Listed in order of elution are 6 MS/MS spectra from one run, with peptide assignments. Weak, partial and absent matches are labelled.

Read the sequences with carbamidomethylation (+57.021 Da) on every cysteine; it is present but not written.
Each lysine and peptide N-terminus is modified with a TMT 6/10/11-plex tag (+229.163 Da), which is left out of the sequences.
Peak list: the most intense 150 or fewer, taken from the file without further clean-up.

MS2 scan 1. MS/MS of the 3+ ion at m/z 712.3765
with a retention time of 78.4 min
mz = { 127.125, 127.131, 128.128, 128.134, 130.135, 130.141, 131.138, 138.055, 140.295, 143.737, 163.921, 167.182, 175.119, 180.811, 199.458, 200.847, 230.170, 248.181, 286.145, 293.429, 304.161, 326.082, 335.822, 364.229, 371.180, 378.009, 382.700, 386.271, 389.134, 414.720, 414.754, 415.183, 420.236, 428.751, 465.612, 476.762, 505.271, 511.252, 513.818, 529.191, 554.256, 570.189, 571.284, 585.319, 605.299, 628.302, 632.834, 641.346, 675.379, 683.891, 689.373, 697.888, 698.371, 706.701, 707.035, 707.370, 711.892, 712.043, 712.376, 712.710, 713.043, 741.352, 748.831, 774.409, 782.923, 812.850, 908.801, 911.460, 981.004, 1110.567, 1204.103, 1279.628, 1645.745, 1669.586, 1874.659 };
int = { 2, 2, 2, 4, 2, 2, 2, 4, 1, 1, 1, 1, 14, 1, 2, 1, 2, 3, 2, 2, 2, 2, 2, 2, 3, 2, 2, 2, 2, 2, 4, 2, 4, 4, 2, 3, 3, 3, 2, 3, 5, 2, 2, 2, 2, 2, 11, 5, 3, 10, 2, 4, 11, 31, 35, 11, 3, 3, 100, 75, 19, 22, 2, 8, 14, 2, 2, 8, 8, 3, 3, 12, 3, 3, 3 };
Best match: RGARGEP(+15.99)GPTGLP(+15.99)GPP(+15.99)GER
Confidence in the match: 65%
Identified fragments:
712.376: precursor^3
712.710: precursor^3 iso1
707.035: precursor-17^3 iso1
706.701: precursor-17^3
741.352: y7
713.043: precursor^3 iso2
782.923: b14^2
175.119: y1
1279.628: y13
632.834: b11-17^2
707.370: precursor-17^3 iso2
981.004: b18^2
911.460: y9
774.409: b14-17^2
641.346: b11^2
554.256: y5-17
428.751: b6^2
420.236: b6-17^2
697.888: b12^2
128.134: tag reporter
505.271: b8-17^2
371.180: y7^2
476.762: b7-17^2
386.271: b1
571.284: y5
689.373: b12-17^2
628.302: y6
131.138: tag reporter
130.141: tag reporter
230.170: intact tag
127.125: tag reporter
364.229: b5^2
286.145: y5^2
304.161: y2
130.135: tag reporter
127.131: tag reporter
128.128: tag reporter

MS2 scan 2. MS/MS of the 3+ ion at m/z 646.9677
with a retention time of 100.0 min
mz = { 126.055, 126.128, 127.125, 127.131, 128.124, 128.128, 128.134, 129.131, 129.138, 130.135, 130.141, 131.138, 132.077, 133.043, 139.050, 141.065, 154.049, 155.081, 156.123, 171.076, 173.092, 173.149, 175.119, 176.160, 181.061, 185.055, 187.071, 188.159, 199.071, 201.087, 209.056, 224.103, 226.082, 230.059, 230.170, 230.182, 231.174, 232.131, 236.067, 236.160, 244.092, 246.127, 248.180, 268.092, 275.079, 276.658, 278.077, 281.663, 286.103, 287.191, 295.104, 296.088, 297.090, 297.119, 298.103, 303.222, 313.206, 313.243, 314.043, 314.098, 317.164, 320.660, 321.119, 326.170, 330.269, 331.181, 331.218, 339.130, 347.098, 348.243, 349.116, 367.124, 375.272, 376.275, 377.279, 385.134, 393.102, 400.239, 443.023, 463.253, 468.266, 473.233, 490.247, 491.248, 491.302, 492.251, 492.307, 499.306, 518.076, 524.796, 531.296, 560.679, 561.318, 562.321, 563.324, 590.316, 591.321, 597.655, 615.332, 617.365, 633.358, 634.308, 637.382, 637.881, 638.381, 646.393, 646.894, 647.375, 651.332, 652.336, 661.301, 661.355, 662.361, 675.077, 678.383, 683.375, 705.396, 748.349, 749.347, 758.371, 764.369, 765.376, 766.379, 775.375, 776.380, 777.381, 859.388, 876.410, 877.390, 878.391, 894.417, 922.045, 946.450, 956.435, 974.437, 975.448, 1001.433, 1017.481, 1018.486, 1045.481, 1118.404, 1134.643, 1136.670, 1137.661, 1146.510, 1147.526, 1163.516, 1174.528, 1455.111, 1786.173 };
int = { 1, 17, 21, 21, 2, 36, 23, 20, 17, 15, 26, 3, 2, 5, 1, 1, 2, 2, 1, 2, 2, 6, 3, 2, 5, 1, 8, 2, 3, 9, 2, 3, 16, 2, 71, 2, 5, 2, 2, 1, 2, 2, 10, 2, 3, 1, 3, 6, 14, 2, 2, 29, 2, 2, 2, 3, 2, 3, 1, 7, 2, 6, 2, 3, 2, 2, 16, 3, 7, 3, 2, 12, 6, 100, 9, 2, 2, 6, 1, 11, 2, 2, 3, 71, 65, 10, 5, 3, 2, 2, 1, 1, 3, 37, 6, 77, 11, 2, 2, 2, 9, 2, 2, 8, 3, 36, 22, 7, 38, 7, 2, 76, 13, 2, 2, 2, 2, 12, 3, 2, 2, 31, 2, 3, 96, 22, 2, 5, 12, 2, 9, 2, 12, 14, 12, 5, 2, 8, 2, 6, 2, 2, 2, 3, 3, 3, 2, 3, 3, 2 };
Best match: TCVADES(-18.01)AENCDK
Confidence in the match: 45%
Also possible: TCVADE(-18.01)SAENCDK, probability 40%
Protein match: Albumin (ALB, P02768)
Protein positions: 76-88
Identified fragments for the first candidate:
376.275: y1
776.380: b5
590.316: b3
661.355: b4
230.170: intact tag
491.248: b2
491.302: y2
651.332: y3
562.321: a3
128.128: tag reporter
765.376: y4
296.088: DES(-18.01)-18 internal
130.141: tag reporter
128.134: tag reporter
777.381: b5 iso1
127.131: tag reporter
127.125: tag reporter
129.131: tag reporter
126.128: tag reporter
129.138: tag reporter
226.082: EN-18 internal
331.218: b1
130.135: tag reporter
956.435: b7-18
662.361: b4 iso1
748.349: y4-17
974.437: b7
877.390: y5-17
946.450: a7
463.253: a2
591.321: b3 iso1
492.251: b2 iso1
633.358: a4
377.279: y1 iso1
201.087: AE internal
894.417: y5
1017.481: a8
187.071: AD internal
314.098: DES(-18.01) internal
652.336: y3 iso1
1045.481: b8
563.324: a3 iso1
975.448: b7 iso1
492.307: y2 iso1
231.174: intact tag iso1
181.061: ES(-18.01)-18 internal
876.410: y5-18
133.043: imm(C(cam))
131.138: tag reporter
199.071: ES(-18.01) internal
275.079: NC internal
1174.528: b9
749.347: y4-17 iso1
303.222: a1
326.170: y3^2
634.308: y3-17
1018.486: a8 iso1
1163.516: y8
173.092: AE-28 internal
766.379: y4 iso1
385.134: ADES(-18.01) internal
171.076: ES(-18.01)-28 internal
878.391: y5-17 iso1
473.233: b2-18
317.164: y3-18^2
297.090: DES(-18.01)-18 internal iso1
128.124: tag reporter
244.092: EN internal
758.371: b5-18
141.065: S(-18.01)A internal

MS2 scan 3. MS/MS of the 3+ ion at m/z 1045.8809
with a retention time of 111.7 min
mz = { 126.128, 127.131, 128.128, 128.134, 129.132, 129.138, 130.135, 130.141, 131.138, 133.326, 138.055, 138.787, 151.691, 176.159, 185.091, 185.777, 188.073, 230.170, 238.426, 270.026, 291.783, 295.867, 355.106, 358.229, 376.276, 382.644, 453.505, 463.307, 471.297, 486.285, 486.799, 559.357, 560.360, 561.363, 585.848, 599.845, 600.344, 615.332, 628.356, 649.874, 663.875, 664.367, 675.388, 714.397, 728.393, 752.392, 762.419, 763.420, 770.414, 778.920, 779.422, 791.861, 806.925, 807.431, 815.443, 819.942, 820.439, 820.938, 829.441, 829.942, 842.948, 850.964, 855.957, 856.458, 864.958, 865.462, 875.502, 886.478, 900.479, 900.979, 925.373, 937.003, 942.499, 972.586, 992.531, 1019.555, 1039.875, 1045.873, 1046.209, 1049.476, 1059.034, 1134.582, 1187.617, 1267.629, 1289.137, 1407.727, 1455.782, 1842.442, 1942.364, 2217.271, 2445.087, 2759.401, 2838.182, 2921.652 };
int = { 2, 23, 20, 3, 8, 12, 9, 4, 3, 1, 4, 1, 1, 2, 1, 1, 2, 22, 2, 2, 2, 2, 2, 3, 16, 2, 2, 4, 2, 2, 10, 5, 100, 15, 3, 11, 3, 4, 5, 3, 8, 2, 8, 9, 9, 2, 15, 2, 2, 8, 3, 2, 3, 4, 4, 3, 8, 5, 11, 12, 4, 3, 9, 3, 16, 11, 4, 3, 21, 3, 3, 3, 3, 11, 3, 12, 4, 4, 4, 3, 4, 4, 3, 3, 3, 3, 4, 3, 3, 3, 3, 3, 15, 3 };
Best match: QQEKPEGAETTAATTN(+0.98)GSLSDPSK
Confidence in the match: 99%
Modifications: deamidation on N16
Precursor mass error: +0.7 ppm
Share of listed intensity explained: 80%
Bond coverage: 20 of 23
Protein match: LIM and cysteine-rich domains protein 1 (LMCD1, Q9NZU5)
Protein positions: 214-237
Identified fragments:
560.360: y3
127.131: tag reporter
230.170: intact tag
900.479: b13^2
128.128: tag reporter
864.958: b12^2
376.276: y1
561.363: y3 iso1
762.419: y5
829.942: b11^2 iso1
1019.555: y8
129.138: tag reporter
829.441: b11^2
972.586: b4
865.462: b12^2 iso1
599.845: b6^2
486.799: b4^2
130.135: tag reporter
728.393: b9^2
855.957: b12-18^2
820.439: b11-18^2
675.388: y4
778.920: b10^2
129.132: tag reporter
663.875: b8^2
628.356: b7^2
820.938: b11-18^2 iso1
130.141: tag reporter
615.332: b3
1455.782: b9
1059.034: b16^2
875.502: y6
1045.873: precursor^3
1039.875: precursor-18^3
1046.209: precursor^3 iso1
463.307: y2
1134.582: y9
1407.727: y12
131.138: tag reporter
856.458: b12-18^2 iso1
358.229: b1
992.531: b15-18^2
900.979: b13^2 iso1
600.344: b6^2 iso1
942.499: b14-17^2
128.134: tag reporter
779.422: b10^2 iso1
1187.617: b19^2
763.420: y5 iso1
486.285: b2
126.128: tag reporter
185.091: PS internal

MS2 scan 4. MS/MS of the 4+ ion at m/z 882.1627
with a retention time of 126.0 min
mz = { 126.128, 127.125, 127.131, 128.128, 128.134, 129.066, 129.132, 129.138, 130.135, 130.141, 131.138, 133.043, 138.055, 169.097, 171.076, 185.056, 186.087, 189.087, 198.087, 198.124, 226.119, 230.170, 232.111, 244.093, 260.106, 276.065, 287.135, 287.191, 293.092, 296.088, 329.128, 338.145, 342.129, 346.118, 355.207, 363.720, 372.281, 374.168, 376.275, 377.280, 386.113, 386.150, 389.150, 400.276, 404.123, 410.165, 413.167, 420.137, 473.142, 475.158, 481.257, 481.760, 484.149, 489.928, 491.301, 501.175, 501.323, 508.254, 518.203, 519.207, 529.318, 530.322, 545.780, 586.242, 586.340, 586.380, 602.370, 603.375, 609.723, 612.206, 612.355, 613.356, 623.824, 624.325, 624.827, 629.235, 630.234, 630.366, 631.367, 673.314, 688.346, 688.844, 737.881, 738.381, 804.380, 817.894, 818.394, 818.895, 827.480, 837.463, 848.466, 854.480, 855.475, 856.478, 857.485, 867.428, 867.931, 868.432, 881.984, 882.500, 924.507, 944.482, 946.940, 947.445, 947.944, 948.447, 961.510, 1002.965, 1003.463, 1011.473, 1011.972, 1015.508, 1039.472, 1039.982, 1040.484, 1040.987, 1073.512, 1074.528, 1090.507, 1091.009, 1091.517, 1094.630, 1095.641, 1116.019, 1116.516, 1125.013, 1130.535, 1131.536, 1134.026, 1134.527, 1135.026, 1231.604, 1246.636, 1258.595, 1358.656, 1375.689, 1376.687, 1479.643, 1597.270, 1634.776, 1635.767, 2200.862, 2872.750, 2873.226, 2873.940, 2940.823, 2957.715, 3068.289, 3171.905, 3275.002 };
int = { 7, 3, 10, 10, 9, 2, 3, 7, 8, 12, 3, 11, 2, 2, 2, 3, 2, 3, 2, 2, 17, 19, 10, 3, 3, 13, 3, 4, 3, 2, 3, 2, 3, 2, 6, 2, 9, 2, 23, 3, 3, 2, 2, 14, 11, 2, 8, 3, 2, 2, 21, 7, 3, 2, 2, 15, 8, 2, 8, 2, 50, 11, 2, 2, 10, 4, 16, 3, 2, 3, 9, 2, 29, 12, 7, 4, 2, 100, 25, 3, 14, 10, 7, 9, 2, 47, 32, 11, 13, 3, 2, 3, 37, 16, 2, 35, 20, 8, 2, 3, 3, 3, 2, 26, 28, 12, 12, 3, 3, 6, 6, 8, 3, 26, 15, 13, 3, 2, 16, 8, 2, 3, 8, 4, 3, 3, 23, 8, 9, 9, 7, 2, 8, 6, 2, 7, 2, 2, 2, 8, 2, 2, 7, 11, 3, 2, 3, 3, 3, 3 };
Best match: GIETPQCDQSTGQCVCVEGVEGPRCDK picked at isotope +1
Confidence in the match: 99%
Modifications: only the fixed ones
Share of listed intensity explained: 86%
Bond coverage: 21 of 26
Protein match: Laminin subunit beta-1 (LAMB1, P07942)
Protein positions: 1138-1164
Identified fragments:
630.366: b4
529.318: b3
817.894: y12^2
855.475: b6
867.428: y13^2
818.394: y12^2 iso1
623.824: y9^2
947.944: y14^2 iso1
947.445: y14^2
1039.982: y16^2
631.367: b4 iso1
376.275: y1
1130.535: b8
481.257: y6^2
867.931: y13^2 iso1
230.170: intact tag
226.119: PQ internal
602.370: a4
1090.507: y17^2
856.478: b6 iso1
1040.484: y16^2 iso1
501.175: PQCD internal
688.346: y10^2
400.276: b2
827.480: a6
1040.987: y16^2 iso2
276.065: CD internal
961.510: y6
948.447: y14^2 iso2
624.325: y9^2 iso1
130.141: tag reporter
530.322: b3 iso1
818.895: y12^2 iso2
133.043: imm(C(cam))
404.123: QCD internal
127.131: tag reporter
688.844: y10^2 iso1
232.111: CV-28 internal
128.128: tag reporter
128.134: tag reporter
1134.527: y18^2 iso1
738.381: y11^2 iso1
372.281: a2
612.355: b4-18
1134.026: y18^2
1091.009: y17^2 iso1
1015.508: b7
1131.536: b8 iso1
868.432: y13^2 iso2
130.135: tag reporter
501.323: a3
1246.636: y9
1634.776: y12
481.760: y6^2 iso1
129.138: tag reporter
1375.689: y10
624.827: y9^2 iso2
737.881: y11^2
126.128: tag reporter
1135.026: y18^2 iso2
1258.595: b9
1011.473: y15^2
1011.972: y15^2 iso1
287.191: b1
629.235: PQCDQ internal
260.106: CV internal
131.138: tag reporter
377.280: y1 iso1
603.375: a4 iso1
1003.463: y15-17^2 iso1
129.132: tag reporter
1002.965: y15-17^2
127.125: tag reporter
944.482: y6-17
189.087: ST internal
1125.013: y18-18^2
244.093: DQ internal
837.463: b6-18
287.135: TGQ internal
420.137: CVC internal
1376.687: y10 iso1
374.168: QSTG internal
386.150: PQC internal
1091.517: y17^2 iso2
1635.767: y12 iso1
1358.656: y10-17
857.485: b6 iso2
346.118: GQC internal
630.234: PQCDQ internal iso1
519.207: CVCV internal
613.356: b4-18 iso1
171.076: ST-18 internal
491.301: y2
389.150: CVE internal
545.780: y7^2
186.087: GQ internal
198.124: PQ-28 internal

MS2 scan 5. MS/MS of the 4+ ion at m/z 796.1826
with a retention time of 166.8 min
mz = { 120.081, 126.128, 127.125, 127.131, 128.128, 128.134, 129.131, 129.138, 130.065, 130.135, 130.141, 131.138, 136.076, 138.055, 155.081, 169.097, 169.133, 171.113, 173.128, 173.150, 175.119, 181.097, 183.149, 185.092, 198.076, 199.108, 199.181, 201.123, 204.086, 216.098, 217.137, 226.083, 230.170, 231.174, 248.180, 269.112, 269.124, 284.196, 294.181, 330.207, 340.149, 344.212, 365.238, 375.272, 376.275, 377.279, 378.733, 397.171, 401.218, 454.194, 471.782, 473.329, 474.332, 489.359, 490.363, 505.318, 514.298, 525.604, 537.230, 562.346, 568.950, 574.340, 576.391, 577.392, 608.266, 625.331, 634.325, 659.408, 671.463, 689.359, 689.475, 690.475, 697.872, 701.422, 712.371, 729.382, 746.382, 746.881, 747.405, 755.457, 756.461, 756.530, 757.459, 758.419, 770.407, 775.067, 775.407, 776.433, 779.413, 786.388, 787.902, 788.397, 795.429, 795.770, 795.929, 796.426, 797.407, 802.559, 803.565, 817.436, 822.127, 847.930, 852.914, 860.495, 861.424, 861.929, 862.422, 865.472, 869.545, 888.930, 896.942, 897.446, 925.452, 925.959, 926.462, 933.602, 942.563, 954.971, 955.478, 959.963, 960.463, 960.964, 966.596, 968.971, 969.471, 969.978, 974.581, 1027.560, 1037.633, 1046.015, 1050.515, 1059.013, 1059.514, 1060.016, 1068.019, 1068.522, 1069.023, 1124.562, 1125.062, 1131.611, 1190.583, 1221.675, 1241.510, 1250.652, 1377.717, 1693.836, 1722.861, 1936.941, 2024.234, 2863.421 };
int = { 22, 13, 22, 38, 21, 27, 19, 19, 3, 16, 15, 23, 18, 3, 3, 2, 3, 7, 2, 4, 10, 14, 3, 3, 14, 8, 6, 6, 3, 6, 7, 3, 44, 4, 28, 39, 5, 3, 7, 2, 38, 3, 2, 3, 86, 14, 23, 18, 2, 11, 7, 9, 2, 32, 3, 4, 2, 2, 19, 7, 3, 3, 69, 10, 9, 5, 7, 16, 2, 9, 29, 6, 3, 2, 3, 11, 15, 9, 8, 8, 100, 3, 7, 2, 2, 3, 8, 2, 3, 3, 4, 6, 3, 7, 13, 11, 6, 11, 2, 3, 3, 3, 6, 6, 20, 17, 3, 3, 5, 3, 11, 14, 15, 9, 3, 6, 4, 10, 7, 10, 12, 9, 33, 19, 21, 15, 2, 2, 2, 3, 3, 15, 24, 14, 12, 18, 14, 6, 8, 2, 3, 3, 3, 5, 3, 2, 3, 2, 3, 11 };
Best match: RVESIQCFQNTEAGSPTIMLLSLK picked at isotope +1
Confidence in the match: 99%
Modifications: only the fixed ones
Share of listed intensity explained: 56%
Bond coverage: 15 of 23
Protein match: Helicase-like transcription factor (HLTF, Q14527)
Protein positions: 890-913
Identified fragments:
376.275: y1
576.391: y3
230.170: intact tag
127.131: tag reporter
489.359: y2
689.475: y4
128.134: tag reporter
1059.514: b17-17^2
131.138: tag reporter
120.081: imm(F)
127.125: tag reporter
969.471: b15^2 iso1
128.128: tag reporter
861.424: b12^2
129.138: tag reporter
968.971: b15^2
129.131: tag reporter
1068.522: b17^2 iso1
861.929: b12^2 iso1
130.135: tag reporter
746.382: b10^2
130.141: tag reporter
925.452: b14^2
1059.013: b17-18^2
969.978: b15^2 iso2
377.279: y1 iso1
897.446: b13^2 iso1
1060.016: b17-17^2 iso1
1069.023: b17^2 iso2
126.128: tag reporter
795.929: precursor^4
960.463: b15-18^2 iso1
1068.019: b17^2
896.942: b13^2
802.559: y5
959.963: b15-18^2
577.392: y3 iso1
746.881: b10^2 iso1
689.359: b9^2
925.959: b14^2 iso1
960.964: b15-18^2 iso2
1125.062: b18^2 iso1
471.782: b6^2
216.098: AGS internal
690.475: y4 iso1
788.397: b11-17^2
933.602: y6
1124.562: b18^2
852.914: b12-17^2
625.331: b8^2
942.563: b6
231.174: intact tag iso1
787.902: b11-18^2
490.363: y2 iso1
926.462: b14^2 iso2
1377.717: b9
803.565: y5 iso1
671.463: y4-18
1936.941: b15

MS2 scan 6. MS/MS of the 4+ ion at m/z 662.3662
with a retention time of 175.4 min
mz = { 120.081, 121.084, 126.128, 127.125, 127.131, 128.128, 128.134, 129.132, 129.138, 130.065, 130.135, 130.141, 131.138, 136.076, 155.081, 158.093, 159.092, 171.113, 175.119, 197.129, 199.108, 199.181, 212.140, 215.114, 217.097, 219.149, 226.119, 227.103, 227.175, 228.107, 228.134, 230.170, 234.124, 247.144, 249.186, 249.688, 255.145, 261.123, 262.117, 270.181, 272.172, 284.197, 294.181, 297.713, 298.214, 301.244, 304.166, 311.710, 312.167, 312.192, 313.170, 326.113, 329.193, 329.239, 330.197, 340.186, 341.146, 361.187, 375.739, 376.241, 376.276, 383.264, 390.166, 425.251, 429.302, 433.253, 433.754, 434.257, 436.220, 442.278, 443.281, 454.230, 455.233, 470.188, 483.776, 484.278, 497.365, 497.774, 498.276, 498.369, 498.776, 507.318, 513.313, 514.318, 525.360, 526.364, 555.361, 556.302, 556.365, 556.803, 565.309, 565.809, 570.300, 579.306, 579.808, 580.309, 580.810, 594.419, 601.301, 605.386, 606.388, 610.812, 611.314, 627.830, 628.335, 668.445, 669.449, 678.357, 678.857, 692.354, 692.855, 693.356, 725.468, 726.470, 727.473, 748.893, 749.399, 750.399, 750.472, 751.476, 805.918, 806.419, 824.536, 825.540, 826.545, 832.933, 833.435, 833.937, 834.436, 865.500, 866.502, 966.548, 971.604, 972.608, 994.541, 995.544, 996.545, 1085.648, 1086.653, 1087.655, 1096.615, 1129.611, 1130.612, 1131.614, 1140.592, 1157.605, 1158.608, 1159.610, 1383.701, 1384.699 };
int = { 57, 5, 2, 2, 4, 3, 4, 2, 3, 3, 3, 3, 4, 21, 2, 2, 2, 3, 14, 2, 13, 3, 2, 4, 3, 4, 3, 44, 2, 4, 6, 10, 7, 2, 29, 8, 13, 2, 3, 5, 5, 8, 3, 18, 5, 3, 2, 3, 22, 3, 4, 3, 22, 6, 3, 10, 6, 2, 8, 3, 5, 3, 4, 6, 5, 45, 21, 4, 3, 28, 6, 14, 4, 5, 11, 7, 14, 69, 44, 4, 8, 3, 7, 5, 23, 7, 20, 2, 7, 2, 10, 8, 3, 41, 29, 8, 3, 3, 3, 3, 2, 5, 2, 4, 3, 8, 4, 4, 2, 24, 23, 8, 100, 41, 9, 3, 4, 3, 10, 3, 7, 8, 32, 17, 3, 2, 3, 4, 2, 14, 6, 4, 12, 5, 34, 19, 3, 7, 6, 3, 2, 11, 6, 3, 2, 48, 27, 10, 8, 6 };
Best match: VM(+15.99)IPQDEYPEINFVGLLIGPR picked at isotope +1
Confidence in the match: 80%
Also possible: VMIP(+15.99)QDEYPEINFVGLLIGPR picked at isotope +1, probability 5%
Protein match: Splicing factor 1 (SF1, Q15637)
Protein positions: 140-160
Identified fragments for the first candidate:
725.468: y7
120.081: imm(F)
1157.605: b8-64
726.470: y7 iso1
994.541: b7-64
824.536: y8
442.278: y4
1158.608: b8-64 iso1
525.360: b3-64
312.167: y3-17
329.193: y3
136.076: imm(Y)
555.361: y5
995.544: b7-64 iso1
825.540: y8 iso1
454.230: IPQD internal
865.500: b6-64
175.119: y1
255.145: y2-17
971.604: y9
230.170: intact tag
340.186: PEI internal
1159.610: b8-64 iso2
750.472: b5-64
727.473: y7 iso2
668.445: y6
284.197: GLL internal
1383.701: b10-64
1085.648: y10
556.365: y5 iso1
526.364: b3-64 iso1
1384.699: b10-64 iso1
443.281: y4 iso1
866.502: b6-64 iso1
425.251: y4-17
341.146: PQD internal
329.239: b1
1086.653: y10 iso1
272.172: y2
972.608: y9 iso1
270.181: VGL internal
121.084: imm(F) iso1
470.188: PQDE internal
131.138: tag reporter
390.166: EYP internal
128.134: tag reporter
127.131: tag reporter
455.233: IPQD internal iso1
669.449: y6 iso1
313.170: y3-17 iso1
601.301: PEINF internal
301.244: a1
826.545: y8 iso2
996.545: b7-64 iso2
130.135: tag reporter
751.476: b5-64 iso1
383.264: VGLL internal
330.197: y3 iso1
1087.655: y10 iso2
128.128: tag reporter
129.138: tag reporter
130.141: tag reporter
126.128: tag reporter
129.132: tag reporter
127.125: tag reporter
158.093: y1-17
304.166: FVG internal
361.187: NFV internal

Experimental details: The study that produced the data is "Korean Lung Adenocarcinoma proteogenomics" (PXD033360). The sample is from Homo sapiens. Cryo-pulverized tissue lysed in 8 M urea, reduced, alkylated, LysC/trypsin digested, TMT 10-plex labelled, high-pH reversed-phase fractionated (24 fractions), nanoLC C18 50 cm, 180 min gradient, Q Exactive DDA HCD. Conditions of this sample: material: lung tissue; clinical group: never-smoker lung adenocarcinoma without EGFR or ALK alteration; extract: tryptic peptides, high-pH reversed-phase fraction, global proteome; fraction: 17. The sample was digested using trypsin. Spectra were recorded on Q Exactive using HCD fragmentation.